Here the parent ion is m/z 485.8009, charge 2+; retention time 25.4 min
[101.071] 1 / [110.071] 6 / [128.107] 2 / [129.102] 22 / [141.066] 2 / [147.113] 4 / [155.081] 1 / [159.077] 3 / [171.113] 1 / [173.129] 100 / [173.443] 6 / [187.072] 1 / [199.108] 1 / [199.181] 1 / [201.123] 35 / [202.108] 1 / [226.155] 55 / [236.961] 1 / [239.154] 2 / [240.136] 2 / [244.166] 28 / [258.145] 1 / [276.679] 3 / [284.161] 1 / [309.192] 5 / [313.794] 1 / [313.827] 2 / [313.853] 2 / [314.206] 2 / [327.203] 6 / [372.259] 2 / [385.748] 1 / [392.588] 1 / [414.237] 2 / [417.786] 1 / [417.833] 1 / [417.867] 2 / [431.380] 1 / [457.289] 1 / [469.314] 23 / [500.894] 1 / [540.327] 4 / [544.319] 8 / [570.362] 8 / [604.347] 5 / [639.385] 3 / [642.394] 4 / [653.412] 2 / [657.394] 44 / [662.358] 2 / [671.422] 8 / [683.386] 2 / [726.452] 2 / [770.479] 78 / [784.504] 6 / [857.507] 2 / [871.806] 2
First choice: SILSTPKPK 99%
Monoisotopic mass: 969.5859 Da
Share of listed intensity explained: 82%
Cleavages seen: 7 of 8
Protein's organism: Homo sapiens
Precursor neutral mass: 969.587 Da
Order not fixed by the main ion series: S1-I2
Ion assignments: 147.113 y_1, 244.166 y_2, 372.259 y_3, 469.314 y_4, 570.362 y_5, 657.394 y_6, 770.479 y_7, 201.123 b_2, 314.206 b_3, 129.102 y_1-H2O, 226.155 y_2-H2O, 276.679 y_5-H2O++, 639.385 y_6-H2O, 173.129 a_2, 171.113 int TP-CO, 199.108 int TP, 309.192 int TPK-H2O, 327.203 int TPK, 414.237 int STPK

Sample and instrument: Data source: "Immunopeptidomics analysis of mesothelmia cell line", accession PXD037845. The sample is from Homo sapiens. Note that the peptides were measured with no protease digestion. Acquired on Orbitrap Fusion.